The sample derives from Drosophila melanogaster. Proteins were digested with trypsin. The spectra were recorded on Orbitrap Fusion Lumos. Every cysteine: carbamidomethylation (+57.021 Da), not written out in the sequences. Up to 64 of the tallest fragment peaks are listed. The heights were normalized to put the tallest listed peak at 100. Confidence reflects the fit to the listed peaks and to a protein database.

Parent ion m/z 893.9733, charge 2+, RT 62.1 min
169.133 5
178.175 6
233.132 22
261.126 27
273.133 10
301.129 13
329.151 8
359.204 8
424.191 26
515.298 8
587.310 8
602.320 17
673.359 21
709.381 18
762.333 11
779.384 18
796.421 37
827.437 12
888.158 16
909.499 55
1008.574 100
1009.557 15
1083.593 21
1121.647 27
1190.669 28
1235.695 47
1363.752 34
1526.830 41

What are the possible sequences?
M[Oxidation]LYQNIVLSGGSTLFK (confidence 99%)

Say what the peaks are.
- a2, 233.132
- b2, 261.126
- b3, 424.191
- y7, 709.381
- b6, 779.384
- y8, 796.421
- y9, 909.499
- y10, 1008.574
- y11, 1121.647
- y12, 1235.695
- y13, 1363.752
- y14, 1526.830